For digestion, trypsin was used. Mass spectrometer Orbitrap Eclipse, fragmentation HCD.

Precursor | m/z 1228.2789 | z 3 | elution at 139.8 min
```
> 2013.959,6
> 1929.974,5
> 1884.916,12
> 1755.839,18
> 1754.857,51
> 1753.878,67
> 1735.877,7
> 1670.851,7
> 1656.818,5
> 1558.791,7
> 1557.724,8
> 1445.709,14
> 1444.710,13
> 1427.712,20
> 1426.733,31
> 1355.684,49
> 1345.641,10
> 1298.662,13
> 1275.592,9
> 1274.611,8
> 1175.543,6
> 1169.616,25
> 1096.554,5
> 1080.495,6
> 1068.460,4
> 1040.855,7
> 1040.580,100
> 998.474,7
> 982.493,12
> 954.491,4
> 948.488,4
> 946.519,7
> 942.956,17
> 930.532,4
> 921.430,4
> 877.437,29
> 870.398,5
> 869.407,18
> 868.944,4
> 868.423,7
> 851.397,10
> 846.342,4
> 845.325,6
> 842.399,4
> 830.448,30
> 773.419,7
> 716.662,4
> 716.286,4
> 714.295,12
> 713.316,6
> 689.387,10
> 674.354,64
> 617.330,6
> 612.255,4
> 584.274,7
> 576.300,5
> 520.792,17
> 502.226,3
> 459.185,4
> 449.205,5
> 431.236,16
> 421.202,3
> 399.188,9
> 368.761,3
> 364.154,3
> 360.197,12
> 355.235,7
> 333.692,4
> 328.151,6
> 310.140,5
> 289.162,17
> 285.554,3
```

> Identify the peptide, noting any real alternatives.
GLDYYTGVIYEAVLLQMPTEAGEEPLGVGSVAAGGR
Probability: 0.99

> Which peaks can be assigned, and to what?
y(3) = 289.162, internal PTE-H2O = 310.140, internal PTE = 328.151, internal LLQ = 355.235, y(4) = 360.197, internal PTEA = 399.188, y(5) = 431.236, b(4) = 449.205, y(12) 2+ = 520.792, a(5) = 584.274, b(5) = 612.255, y(7) = 617.330, y(8) = 674.354, b(6) = 713.316, y(9) = 773.419, y(10) = 830.448, b(8)-H2O = 851.397, y(19)-H2O 2+ = 868.423, b(8) = 869.407, y(19) 2+ = 877.437, y(20) 2+ = 942.956, a(9) = 954.491, b(9) = 982.493, y(21)-NH3 2+ = 998.474, y(12) = 1040.580, y(13) = 1169.616, b(11) = 1274.611, y(14) = 1298.662, b(12) = 1345.641, y(15) = 1355.684, y(16) = 1426.733, b(13) = 1444.710, b(13) 13C = 1445.709, y(18) = 1656.818, b(15) = 1670.851, y(19)-H2O = 1735.877, y(19) = 1753.878, y(20) = 1884.916, b(17) = 1929.974

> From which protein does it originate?
Histidine--tRNA ligase, cytoplasmic (Hars1, A0A8C2LIL4), residues 327 to 362; it is shared, with other genes numbering 1.

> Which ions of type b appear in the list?
b4, b5, b6, b8, b9, b11, b12, b13, b15 and b17.

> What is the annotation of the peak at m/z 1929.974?
m/z 1929.974: b(17), the first 17 residues (GLDYYTGVIYEAVLLQM), charge 1+.